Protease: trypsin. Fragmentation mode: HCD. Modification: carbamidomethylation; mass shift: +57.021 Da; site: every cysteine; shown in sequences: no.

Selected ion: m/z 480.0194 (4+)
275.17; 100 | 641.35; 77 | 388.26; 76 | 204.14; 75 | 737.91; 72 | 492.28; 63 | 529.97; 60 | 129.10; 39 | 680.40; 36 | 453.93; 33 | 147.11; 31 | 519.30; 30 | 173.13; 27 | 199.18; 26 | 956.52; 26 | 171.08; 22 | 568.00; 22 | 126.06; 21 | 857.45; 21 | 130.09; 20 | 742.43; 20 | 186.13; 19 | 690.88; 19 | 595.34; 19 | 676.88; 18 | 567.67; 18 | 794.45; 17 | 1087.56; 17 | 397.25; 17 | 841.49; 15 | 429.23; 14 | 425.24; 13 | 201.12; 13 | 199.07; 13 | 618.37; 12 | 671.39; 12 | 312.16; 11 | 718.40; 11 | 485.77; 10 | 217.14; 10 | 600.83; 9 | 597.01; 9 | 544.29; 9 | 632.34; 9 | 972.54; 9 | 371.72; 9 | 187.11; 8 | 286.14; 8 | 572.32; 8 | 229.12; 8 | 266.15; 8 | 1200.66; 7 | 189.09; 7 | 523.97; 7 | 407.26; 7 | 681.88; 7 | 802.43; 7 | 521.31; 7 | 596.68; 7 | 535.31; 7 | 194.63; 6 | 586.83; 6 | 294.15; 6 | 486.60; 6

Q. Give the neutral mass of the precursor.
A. Result 1916.048 Da; calc: (m/z − 1.00728) × 4.

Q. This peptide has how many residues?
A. 18 amino acid residues.

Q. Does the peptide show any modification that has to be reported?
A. No.

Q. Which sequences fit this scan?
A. ESLIDGIKRATDVMIAGK
Reliability: 99%

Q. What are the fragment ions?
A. y1-H2O = 129.10; y1-NH3 = 130.09; y1 = 147.11; int(SL-CO) = 173.13; y2-H2O = 186.13; y2-NH3 = 187.11; a2 = 189.09; y4 2+ = 194.63; b2-H2O = 199.07; int(SL) = 201.12; y2 = 204.14; int(ID) = 229.12; y3 = 275.17; int(IDG) = 286.14; b3-H2O = 312.16; y4 = 388.26; b4-H2O = 425.24; y13 3+ = 453.93; y14 3+ = 492.28; y5 = 519.30; y15 3+ = 529.97; y16 3+ = 567.67; y16 3+ 13C = 568.00; y11-NH3 2+ = 586.83; y11 2+ = 595.34; y17 3+ = 596.68; y17 3+ 13C = 597.01; y6 = 618.37; b12-H2O 2+ = 641.35; y13-H2O 2+ = 671.39; y13 2+ = 680.40; b13-H2O 2+ = 690.88; y14 2+ = 737.91; y15 2+ = 794.45

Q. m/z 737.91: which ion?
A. You are looking at y14 2+ at m/z 737.91, which corresponds to the last 14 residues (DGIKRATDVMIAGK), charge 2+.